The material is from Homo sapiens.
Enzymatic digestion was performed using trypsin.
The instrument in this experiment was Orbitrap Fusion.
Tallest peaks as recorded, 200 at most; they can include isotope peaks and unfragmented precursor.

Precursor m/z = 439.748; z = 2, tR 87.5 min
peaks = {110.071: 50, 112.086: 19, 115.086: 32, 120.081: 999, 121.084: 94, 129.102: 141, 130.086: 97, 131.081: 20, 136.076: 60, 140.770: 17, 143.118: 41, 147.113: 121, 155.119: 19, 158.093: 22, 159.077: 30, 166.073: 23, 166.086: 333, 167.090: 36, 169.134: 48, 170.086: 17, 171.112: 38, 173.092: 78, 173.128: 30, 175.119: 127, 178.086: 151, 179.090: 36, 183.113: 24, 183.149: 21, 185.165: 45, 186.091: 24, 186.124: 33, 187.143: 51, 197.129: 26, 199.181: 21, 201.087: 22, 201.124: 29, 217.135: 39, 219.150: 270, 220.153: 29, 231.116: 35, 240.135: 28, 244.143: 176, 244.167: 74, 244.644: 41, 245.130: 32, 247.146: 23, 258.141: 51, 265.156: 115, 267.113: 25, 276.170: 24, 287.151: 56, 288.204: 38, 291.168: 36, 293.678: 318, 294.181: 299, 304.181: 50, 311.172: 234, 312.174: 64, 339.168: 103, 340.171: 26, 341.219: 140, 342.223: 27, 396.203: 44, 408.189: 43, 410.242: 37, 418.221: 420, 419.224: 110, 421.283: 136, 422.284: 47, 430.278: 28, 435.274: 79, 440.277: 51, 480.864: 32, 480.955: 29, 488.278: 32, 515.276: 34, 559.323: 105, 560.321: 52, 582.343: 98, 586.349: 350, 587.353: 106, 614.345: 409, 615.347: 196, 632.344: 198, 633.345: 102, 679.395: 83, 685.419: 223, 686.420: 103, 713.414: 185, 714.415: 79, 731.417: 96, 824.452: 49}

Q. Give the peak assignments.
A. 166.086 (y1 +F), 265.156 (y2 +V), 731.417 (y6), 304.181 (b2 +FR), 418.221 (b3 +N), 515.276 (b4 +P), 258.141 (b4++), 614.345 (b5 +V), 713.414 (b6 +V), 247.146 (y2-H2O), 287.151 (b2-NH3), 586.349 (a5), 685.419 (a6), 311.172 (NPV internal), 410.242 (NPVV internal), 112.086 (immonium R-NH3), 120.081 (immonium F), 121.084 (immonium F isotope), 167.090 (y1 isotope), 312.174 (NPV internal isotope), 419.224 (b3 isotope), 587.353 (a5 isotope), 615.347 (b5 isotope), 686.420 (a6 isotope), 714.415 (b6 isotope)

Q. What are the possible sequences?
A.
* FRNPVVF (almost certain, 98%)

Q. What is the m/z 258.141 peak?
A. It is b4++ at m/z 258.141: the first 4 residues (FRNP), charge 2+.